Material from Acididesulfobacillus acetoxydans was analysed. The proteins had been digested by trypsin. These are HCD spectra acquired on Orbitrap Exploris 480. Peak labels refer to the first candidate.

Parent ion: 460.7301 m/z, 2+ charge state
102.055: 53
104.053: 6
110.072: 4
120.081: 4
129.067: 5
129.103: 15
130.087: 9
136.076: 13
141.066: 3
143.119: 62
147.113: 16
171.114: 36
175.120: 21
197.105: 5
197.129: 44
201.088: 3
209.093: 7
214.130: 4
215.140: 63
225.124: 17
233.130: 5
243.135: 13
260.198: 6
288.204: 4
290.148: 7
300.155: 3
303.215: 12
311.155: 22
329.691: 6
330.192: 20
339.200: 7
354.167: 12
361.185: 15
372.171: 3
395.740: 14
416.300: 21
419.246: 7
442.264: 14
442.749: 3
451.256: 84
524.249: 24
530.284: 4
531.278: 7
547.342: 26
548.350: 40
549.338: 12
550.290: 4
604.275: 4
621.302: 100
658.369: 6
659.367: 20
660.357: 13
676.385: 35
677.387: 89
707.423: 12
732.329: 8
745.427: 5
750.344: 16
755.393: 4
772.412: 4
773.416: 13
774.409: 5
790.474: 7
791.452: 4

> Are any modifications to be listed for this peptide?
No modification to report.

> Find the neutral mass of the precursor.
Mass (neutral) 919.446 Da, computed as (m/z − 1.00728) × 2.

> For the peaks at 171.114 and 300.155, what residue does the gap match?
The peaks are 129.041 apart, matching glutamate (E) with residue mass 129.043.

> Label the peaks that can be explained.
175.120 (y1) | 290.148 (y2) | 361.185 (y3) | 524.249 (y4) | 621.302 (y5) | 311.155 (y5(2+)) | 750.344 (y6) | 171.114 (b2) | 300.155 (b3) | 604.275 (y5-17) | 732.329 (y6-18) | 143.119 (a2) | 102.055 (imm(E)) | 136.076 (imm(Y))

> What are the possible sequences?
GLEPYADR
Match confidence: 0.99